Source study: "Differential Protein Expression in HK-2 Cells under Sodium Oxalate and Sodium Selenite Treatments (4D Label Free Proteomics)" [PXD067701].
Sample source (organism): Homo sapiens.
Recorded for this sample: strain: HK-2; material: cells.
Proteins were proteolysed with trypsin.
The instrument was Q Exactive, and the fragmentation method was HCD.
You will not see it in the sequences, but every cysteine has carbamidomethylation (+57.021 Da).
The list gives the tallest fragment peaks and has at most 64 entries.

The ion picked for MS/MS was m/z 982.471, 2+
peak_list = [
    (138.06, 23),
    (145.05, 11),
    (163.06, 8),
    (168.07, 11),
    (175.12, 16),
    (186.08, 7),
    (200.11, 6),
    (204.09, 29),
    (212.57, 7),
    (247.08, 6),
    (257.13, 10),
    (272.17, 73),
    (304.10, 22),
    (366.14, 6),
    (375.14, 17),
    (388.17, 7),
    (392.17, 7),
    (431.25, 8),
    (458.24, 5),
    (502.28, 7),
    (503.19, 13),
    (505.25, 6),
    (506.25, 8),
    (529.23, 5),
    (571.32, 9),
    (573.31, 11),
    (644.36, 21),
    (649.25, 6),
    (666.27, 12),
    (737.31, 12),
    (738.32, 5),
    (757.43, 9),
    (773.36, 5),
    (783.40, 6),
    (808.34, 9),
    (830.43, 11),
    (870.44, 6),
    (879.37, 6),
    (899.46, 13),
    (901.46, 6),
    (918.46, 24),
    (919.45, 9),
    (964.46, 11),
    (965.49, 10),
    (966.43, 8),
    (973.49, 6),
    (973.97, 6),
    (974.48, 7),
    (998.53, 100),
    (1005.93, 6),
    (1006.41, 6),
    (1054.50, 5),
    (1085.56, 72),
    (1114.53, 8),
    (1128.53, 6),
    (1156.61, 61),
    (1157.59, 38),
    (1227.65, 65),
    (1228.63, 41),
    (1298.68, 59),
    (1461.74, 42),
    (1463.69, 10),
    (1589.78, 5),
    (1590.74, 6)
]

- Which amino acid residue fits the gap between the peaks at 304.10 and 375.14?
  Observed difference: 71.04. Matching residue: alanine (A). Residue mass: 71.04.

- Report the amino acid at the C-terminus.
  Arginine (R)

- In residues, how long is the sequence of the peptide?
  Number of residues: 19.

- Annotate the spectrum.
  175.12 (y(1) +R), 431.25 (y(3) +QQ), 502.28 (y(4) +A), 573.31 (y(5) +A), 644.36 (y(6) +A), 830.43 (y(7) +W), 901.46 (y(8) +A), 998.53 (y(9) +P), 1085.56 (y(10) +S), 1156.61 (y(11) +A), 1227.65 (y(12) +A), 1298.68 (y(13) +A), 1461.74 (y(14) +Y), 1589.78 (y(15) +Q), 247.08 (b(2) +DM), 304.10 (b(3) +G), 375.14 (b(4) +A), 503.19 (b(5) +Q), 666.27 (b(6) +Y), 737.31 (b(7) +A), 808.34 (b(8) +A), 879.37 (b(9) +A), 649.25 (b(6)-17), 973.97 (precursor-17^2+), 257.13 (internal-QQ), 388.17 (internal-MGAQ)

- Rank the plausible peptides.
  - DMGAQYAAASPAWAAAQQR [99%]

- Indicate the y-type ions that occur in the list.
  y1, y3, y4, y5, y6, y7, y8, y9, y10, y11, y12, y13, y14 and y15.

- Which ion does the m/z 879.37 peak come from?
  The peak at m/z 879.37 belongs to b(9), i.e. the first 9 residues (DMGAQYAAA), charge 1+.

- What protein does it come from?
  AT-rich interactive domain-containing protein 1B (ARID1B, Q8NFD5), residues 561 to 579.